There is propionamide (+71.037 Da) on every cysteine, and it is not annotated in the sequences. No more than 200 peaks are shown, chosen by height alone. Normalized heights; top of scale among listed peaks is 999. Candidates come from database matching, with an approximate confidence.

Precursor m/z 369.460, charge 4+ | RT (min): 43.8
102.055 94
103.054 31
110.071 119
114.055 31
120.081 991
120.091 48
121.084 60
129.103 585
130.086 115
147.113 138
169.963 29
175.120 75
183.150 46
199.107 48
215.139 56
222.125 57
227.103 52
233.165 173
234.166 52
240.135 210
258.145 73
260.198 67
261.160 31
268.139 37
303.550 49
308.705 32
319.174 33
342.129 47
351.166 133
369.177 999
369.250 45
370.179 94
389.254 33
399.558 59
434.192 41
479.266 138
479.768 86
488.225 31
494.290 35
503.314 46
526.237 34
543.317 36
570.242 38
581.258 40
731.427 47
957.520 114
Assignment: FIEKPEDLDKLK - 99%
Modified residues: none | Theoretical neutral mass: 1473.8079 Da | Backbone bonds with an ion: 8 of 11 | Source protein: Glutathione S-transferase A1 (GSTA1, Q28035) | Protein positions: 34-45 | Species: Bos taurus | Observed mass: 1473.811 Da | Residues whose order the peaks leave open: F1-I2, P5-E6, D9-K10
Matched peaks: y1 +K (147.113) | y2 +L (260.198) | y4 +DK (503.314) | y5^2+ +L (308.705) | y6 +D (731.427) | y8 +PE (957.520) | y8^2+ (479.266) | y9^2+ +K (543.317) | b2 +FI (261.160) | y1-H2O (129.103) | y1-NH3 (130.086) | a2 (233.165) | internal PE-CO (199.107) | internal PE (227.103) | internal EK-H2O (240.135) | internal EK (258.145) | internal PED (342.129) | internal PEDLD (570.242) | E immonium (102.055) | F immonium (120.081) | F immonium isotope (121.084) | a2 isotope (234.166) | y8^2+ isotope (479.768)

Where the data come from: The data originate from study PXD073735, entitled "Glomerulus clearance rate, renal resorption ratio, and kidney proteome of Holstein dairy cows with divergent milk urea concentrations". Sample from Bos taurus. The sample: strain: German Holstein; material: kidney cortex and medulla; medium: total mixed ration, 15% crude protein. The peptides come from proteins digested with trypsin. The instrument used was Q Exactive HF.